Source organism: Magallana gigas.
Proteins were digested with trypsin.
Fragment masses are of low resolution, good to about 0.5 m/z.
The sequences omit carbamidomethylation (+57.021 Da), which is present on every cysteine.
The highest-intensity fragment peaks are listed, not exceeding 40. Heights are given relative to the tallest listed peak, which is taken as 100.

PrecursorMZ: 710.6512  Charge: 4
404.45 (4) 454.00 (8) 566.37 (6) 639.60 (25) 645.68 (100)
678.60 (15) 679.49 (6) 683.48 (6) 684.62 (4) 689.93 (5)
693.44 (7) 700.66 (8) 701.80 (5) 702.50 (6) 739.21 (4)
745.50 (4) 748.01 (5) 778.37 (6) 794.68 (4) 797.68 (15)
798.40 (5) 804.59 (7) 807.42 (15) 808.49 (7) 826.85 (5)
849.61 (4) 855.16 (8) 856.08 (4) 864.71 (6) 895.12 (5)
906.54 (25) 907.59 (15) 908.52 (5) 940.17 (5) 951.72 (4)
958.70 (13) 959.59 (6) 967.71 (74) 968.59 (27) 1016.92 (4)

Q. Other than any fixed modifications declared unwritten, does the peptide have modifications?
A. No reportable modification.

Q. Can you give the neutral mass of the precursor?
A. Using (m/z − 1.00728) × 4, the mass is 2838.576 Da.

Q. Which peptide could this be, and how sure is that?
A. KPQLVIQVPQTIEAKEETEATIVFK
Conf.: 99%

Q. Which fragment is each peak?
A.
454.00 b8++
566.37 b5
645.68 y17+++
683.48 y12++
748.01 y13++
804.59 y14++
807.42 y7
808.49 y7 isotope
855.16 y15++
906.54 b8
907.59 b8 isotope
958.70 y17-H2O++
967.71 y17++

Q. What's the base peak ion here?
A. The peak at m/z 645.68 is y17+++: the last 17 residues (PQTIEAKEETEATIVFK), charge 3+.

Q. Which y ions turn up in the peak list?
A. y7, y12, y13, y14, y15 and y17.